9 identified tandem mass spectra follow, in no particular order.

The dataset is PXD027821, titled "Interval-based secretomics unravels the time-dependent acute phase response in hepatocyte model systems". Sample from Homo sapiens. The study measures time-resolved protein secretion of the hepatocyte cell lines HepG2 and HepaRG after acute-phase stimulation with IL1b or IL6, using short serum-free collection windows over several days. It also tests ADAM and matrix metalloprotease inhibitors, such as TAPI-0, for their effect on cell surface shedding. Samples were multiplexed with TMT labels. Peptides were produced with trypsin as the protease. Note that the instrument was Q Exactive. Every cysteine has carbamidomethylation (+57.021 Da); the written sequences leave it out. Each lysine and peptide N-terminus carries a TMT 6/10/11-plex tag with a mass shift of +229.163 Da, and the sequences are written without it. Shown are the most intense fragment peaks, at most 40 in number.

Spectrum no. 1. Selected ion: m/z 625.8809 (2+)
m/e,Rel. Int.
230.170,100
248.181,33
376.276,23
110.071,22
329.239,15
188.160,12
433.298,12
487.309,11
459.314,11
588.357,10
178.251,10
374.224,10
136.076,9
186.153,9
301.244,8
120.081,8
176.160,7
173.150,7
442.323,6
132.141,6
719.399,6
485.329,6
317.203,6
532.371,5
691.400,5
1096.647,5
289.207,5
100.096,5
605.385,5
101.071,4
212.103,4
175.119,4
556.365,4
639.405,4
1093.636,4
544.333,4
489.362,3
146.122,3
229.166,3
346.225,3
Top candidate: SGLTMVGK
How sure: 99%
Other contenders: none close
Mass error: +0.2 ppm
Matched intensity: 49%
Cleavages seen: 7 of 7
Residues the ladder does not order: none
Peaks accounted for: 230.170 tag ion, 376.276 y1, 433.298 y2, 487.309 b3, 459.314 a3, 588.357 b4, 374.224 b2, 719.399 b5, 317.203 b1, 532.371 y3, 691.400 a5, 289.207 a1

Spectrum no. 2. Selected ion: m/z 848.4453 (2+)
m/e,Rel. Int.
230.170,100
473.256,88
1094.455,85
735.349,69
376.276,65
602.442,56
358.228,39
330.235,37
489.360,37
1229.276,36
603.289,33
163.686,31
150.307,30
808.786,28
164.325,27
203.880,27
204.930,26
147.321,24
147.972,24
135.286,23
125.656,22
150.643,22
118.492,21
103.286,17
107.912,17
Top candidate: QDFDEDDILK
How sure: 99%
Other contenders: none close
Mass error: -0.5 ppm
Matched intensity: 62%
Cleavages seen: 6 of 9
Residues the ladder does not order: F3-D4, E5-D7
Peaks accounted for: 230.170 tag ion, 473.256 b2, 1094.455 b7, 735.349 b4, 376.276 y1, 602.442 y3, 358.228 b1, 330.235 a1, 489.360 y2, 603.289 b3-17

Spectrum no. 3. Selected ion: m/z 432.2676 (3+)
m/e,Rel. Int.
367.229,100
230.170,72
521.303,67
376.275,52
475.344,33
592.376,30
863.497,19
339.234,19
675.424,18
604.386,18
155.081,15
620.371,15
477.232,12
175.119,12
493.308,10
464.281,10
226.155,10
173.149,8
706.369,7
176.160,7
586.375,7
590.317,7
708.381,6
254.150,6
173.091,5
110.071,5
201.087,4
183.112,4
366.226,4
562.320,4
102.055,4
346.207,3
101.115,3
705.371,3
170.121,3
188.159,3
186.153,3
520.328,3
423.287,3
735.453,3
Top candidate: HPGVAEVK
How sure: 99%
Other contenders: none close
Mass error: -0.1 ppm
Matched intensity: 80%
Cleavages seen: 7 of 7
Residues the ladder does not order: none
Peaks accounted for: 367.229 b1, 230.170 tag ion, 521.303 b3, 376.275 y1, 475.344 y2, 592.376 a4, 339.234 a1, 675.424 y4, 604.386 y3, 155.081 internal-PG, 620.371 b4, 493.308 a3, 464.281 b2, 586.375 y3-18, 254.150 internal-PGV, 173.091 internal-AE-28, 110.071 Imm-H, 201.087 internal-AE, 102.055 Imm-E, 346.207 b5^2

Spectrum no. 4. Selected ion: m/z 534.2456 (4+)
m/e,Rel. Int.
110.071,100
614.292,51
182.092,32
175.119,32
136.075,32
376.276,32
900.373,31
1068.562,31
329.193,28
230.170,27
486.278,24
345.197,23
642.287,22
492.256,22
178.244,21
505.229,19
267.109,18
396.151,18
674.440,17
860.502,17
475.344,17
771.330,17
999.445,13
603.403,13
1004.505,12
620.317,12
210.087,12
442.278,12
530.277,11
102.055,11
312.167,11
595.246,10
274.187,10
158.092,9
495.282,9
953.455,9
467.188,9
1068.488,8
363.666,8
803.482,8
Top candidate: DCHEEVYAGSHQYPGR
How sure: 99%
Other contenders: none close
Mass error: -0.2 ppm
Matched intensity: 61%
Cleavages seen: 10 of 15
Residues the ladder does not order: Y7-H11, P14-G15
Peaks accounted for: 110.071 Imm-H, 614.292 a3, 175.119 y1, 136.075 Imm-Y, 900.373 b5, 329.193 y3, 230.170 tag ion, 345.197 b1, 642.287 b3, 492.256 y4, 505.229 b2, 267.109 internal-HE, 396.151 internal-HEE, 771.330 b4, 999.445 b6, 620.317 y5, 102.055 Imm-E, 312.167 y3-17, 158.092 y1-17

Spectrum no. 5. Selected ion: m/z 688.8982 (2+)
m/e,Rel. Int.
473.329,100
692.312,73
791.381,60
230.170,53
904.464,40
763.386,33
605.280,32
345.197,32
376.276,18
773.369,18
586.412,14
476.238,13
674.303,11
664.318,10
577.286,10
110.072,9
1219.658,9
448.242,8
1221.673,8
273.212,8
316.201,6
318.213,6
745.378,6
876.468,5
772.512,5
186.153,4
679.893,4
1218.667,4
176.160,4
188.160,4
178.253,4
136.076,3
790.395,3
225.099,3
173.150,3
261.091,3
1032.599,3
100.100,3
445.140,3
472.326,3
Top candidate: DMESVIPK
How sure: 99%
Other contenders: none close
Mass error: +2.3 ppm
Matched intensity: 86%
Cleavages seen: 7 of 7
Residues the ladder does not order: none
Peaks accounted for: 473.329 y2, 692.312 b4, 791.381 b5, 230.170 tag ion, 904.464 b6, 763.386 a5, 605.280 b3, 345.197 b1, 376.276 y1, 773.369 b5-18, 586.412 y3, 476.238 b2, 674.303 b4-18, 664.318 a4, 577.286 a3, 448.242 a2, 876.468 a6, 772.512 y5, 679.893 precursor-18^2, 261.091 internal-ME, 1032.599 y7

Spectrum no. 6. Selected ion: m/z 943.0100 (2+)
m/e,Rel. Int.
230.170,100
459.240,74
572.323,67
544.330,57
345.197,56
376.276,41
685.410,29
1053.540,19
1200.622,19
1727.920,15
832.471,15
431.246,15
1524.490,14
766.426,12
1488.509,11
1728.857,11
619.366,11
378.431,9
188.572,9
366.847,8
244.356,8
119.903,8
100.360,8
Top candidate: DNILFGTEFNEK
How sure: 99%
Other contenders: none close
Mass error: +1.0 ppm
Matched intensity: 84%
Cleavages seen: 8 of 11
Residues the ladder does not order: G6-E8, N10-E11
Peaks accounted for: 230.170 tag ion, 459.240 b2, 572.323 b3, 544.330 a3, 345.197 b1, 376.276 y1, 685.410 b4, 1053.540 y7, 1200.622 y8, 832.471 b5, 431.246 a2, 766.426 y4, 619.366 y3

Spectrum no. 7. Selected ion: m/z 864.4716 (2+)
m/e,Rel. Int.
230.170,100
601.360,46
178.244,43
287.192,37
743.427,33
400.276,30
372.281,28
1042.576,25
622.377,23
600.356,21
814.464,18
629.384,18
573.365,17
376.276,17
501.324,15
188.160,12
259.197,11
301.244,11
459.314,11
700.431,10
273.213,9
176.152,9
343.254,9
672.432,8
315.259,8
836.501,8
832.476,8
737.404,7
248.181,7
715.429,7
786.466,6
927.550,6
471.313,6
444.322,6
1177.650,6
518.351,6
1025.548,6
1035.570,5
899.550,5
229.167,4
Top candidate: GITQNALDYM[Oxidation]K
How sure: 99%
Other contenders: none close
Mass error: -2.5 ppm
Matched intensity: 63%
Cleavages seen: 9 of 10
Residues the ladder does not order: Y9-M10
Peaks accounted for: 230.170 tag ion, 287.192 b1, 743.427 b5, 400.276 b2, 372.281 a2, 1042.576 b8, 622.377 y3-64, 814.464 b6, 629.384 b4, 376.276 y1, 501.324 b3, 259.197 a1, 459.314 y2-64, 832.476 precursor-64^2, 737.404 y4-64, 715.429 a5, 786.466 a6, 927.550 b7, 1025.548 b8-17, 1035.570 y7-64, 899.550 a7

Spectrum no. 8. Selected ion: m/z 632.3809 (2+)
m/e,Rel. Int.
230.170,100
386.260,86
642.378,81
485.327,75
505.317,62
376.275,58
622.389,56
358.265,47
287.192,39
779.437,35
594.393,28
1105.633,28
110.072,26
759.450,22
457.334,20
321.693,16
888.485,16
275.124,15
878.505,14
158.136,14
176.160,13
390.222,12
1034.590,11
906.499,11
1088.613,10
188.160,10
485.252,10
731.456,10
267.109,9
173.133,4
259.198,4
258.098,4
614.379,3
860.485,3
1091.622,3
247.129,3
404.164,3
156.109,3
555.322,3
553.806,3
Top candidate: GVVHHEK
How sure: 99%
Other contenders: none close
Mass error: -2.3 ppm
Matched intensity: 84%
Cleavages seen: 6 of 6
Residues the ladder does not order: none
Peaks accounted for: 230.170 tag ion, 386.260 b2, 642.378 y3, 485.327 b3, 505.317 y2, 376.275 y1, 622.389 b4, 358.265 a2, 287.192 b1, 779.437 y4, 594.393 a4, 110.072 Imm-H, 759.450 b5, 457.334 a3, 888.485 b6, 275.124 internal-HH, 878.505 y5, 390.222 y4^2, 731.456 a5, 267.109 internal-HE, 259.198 a1, 247.129 internal-HH-28

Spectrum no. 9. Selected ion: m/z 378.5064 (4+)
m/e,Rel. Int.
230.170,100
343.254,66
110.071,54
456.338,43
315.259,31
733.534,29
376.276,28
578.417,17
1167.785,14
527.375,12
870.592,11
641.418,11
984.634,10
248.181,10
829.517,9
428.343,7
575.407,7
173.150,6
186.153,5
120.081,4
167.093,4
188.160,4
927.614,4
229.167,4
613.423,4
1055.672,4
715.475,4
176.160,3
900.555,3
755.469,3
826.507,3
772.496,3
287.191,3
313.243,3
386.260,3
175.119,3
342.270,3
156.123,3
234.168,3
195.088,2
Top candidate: LLAGGHKK
How sure: 99%
Other contenders: none close
Mass error: +0.1 ppm
Matched intensity: 78%
Cleavages seen: 7 of 7
Residues the ladder does not order: none
Peaks accounted for: 230.170 tag ion, 343.254 b1, 110.071 Imm-H, 456.338 b2, 315.259 a1, 733.534 y2, 376.276 y1, 527.375 b3, 870.592 y3, 641.418 b5, 984.634 y5, 428.343 a2, 167.093 internal-GH-28, 927.614 y4, 613.423 a5, 1055.672 y6, 195.088 internal-GH